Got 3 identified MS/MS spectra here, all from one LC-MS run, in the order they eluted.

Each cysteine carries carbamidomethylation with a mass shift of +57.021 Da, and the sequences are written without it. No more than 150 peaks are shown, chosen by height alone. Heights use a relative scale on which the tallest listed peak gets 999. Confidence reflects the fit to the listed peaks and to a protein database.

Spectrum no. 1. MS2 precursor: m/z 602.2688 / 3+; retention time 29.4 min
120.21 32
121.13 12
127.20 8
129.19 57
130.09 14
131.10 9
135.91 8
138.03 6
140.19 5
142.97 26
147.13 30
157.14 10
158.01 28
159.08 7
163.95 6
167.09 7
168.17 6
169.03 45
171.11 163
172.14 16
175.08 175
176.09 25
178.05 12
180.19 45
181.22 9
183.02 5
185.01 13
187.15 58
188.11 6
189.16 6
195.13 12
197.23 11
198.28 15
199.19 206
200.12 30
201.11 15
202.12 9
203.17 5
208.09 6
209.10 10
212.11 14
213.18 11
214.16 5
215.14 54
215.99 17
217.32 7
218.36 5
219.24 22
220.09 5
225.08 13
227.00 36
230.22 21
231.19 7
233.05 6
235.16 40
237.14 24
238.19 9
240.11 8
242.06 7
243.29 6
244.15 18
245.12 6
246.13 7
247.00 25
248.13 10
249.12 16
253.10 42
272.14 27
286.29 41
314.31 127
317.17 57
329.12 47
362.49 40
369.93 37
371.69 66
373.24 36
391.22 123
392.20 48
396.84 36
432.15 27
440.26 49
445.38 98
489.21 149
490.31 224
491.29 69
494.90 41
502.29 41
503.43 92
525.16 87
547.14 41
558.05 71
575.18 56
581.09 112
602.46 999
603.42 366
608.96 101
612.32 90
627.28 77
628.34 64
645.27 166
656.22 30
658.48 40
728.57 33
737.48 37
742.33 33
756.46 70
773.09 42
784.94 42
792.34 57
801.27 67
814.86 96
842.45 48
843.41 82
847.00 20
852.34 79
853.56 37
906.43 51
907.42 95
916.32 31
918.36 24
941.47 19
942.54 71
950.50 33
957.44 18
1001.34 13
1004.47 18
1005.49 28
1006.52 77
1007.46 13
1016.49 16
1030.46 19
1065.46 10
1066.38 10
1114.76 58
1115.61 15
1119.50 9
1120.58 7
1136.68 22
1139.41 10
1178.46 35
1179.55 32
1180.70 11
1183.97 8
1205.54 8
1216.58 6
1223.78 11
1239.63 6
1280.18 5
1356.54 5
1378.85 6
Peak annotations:
490.31  y4
175.08  y1
314.31  y5++
391.22  y3
581.09  b10-H2O++ or b10-NH3++
608.96  y10++
445.38  y7++
627.28  y5
491.29  y4 isotope
801.27  b7
371.69  y6++
773.09  y13++
658.48  b11++
373.24  y3-H2O
1178.46  b10
742.33  y6
1179.55  b10 isotope
120.21  F immonium
916.32  b8
158.01  y1-NH3
272.14  y2-H2O
1004.47  y8
157.14  y1-H2O
1119.50  y9
1120.58  y9 isotope
233.05  a2
1216.58  y10
Rank 1: LM[+15.9949]GRDPDDFDHVTDR, probability 99%
Elemental formula: C74H113N23O28S
Bonds covered: 10 of 14
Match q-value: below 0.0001

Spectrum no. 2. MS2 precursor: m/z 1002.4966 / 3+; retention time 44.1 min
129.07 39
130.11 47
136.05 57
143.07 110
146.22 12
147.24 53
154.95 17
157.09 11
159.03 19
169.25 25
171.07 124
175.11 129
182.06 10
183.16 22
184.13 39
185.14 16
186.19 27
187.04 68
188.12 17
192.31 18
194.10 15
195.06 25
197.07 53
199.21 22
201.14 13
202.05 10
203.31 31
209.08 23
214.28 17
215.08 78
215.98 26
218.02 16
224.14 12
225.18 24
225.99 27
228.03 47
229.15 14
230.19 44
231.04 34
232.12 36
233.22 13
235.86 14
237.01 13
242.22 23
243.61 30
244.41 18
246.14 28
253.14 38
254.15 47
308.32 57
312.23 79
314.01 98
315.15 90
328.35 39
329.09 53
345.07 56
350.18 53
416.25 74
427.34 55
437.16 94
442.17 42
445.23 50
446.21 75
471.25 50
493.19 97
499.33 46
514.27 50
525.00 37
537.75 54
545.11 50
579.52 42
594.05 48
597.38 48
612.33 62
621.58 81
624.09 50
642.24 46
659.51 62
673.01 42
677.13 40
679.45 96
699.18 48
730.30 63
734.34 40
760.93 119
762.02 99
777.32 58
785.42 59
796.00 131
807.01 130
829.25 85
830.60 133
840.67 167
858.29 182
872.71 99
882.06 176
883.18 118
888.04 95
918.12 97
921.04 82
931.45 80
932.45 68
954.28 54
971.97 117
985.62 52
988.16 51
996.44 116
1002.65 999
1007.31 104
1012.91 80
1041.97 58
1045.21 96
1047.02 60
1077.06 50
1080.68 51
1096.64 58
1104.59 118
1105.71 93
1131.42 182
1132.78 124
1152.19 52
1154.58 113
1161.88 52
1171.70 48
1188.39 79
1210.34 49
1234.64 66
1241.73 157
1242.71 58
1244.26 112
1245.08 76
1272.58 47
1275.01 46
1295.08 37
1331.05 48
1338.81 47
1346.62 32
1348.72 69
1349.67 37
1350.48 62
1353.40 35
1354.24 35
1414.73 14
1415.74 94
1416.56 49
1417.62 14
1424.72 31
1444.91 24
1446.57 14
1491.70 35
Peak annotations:
1241.73  y13
796.00  y16++
996.44  precursor-H2O+++
918.12  y27+++
621.58  y13++ or b17+++
1012.91  b18++
931.45  b17++
416.25  y4
659.51  y7
1242.71  y13 isotope
136.05  Y immonium
345.07  y3
1077.06  b20++
1331.05  b26++
254.15  b2
228.03  y2-H2O
246.14  y2
225.99  a2
192.31  b3++
Rank 1: RPESYGALTEPVDPDHPYGAGHAATAVVK, probability 99%
Elemental formula: C133H201N37O43
Bonds covered: 11 of 28
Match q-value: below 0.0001

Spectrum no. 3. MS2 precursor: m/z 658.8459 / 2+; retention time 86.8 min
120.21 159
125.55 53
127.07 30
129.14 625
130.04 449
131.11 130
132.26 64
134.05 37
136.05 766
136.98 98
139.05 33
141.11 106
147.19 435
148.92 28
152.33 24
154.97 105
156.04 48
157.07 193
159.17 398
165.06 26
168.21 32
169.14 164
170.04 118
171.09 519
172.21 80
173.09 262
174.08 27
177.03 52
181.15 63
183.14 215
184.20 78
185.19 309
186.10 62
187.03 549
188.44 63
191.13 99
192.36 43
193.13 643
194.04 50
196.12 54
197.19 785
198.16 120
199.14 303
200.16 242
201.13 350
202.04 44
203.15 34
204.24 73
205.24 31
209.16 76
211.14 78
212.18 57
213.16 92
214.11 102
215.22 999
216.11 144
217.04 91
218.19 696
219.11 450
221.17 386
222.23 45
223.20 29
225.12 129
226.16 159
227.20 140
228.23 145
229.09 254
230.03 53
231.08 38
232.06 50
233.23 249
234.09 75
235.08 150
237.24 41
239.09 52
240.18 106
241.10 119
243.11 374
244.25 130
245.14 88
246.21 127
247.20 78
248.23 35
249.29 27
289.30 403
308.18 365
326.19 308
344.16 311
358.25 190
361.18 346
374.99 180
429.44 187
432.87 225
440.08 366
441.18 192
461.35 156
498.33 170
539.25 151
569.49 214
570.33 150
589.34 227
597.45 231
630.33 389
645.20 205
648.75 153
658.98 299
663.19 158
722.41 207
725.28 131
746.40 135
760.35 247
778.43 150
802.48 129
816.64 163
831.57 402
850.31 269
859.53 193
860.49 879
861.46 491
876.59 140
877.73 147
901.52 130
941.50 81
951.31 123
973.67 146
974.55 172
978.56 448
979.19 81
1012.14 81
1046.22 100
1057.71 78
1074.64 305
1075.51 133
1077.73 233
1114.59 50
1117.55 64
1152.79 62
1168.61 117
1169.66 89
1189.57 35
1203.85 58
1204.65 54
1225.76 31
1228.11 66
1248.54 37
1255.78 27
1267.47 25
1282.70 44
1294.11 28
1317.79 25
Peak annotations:
215.22  a2
860.49  y7
861.46  y7 isotope
159.17  W immonium
630.33  y5
243.11  b2
361.18  y2
344.16  b3
326.19  b3-H2O
1074.64  y9
157.07  y1-H2O
1075.51  y9 isotope
225.12  b2-H2O
1114.59  a10
Rank 1: ELTLDDAVVWR, probability 90%
Elemental formula: C59H93N15O19
Bonds covered: 5 of 10
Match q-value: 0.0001

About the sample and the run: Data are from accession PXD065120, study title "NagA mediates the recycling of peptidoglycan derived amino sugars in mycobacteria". Sample from Mycolicibacterium smegmatis. Sample details: material: whole cells; medium: Middlebrook 7H9; time: mid-exponential phase (OD600 0.8); genotype: wild type. The digestion used trypsin. What were the spectra measured on? Orbitrap Fusion. Expect fragment mass errors of up to 0.5 m/z.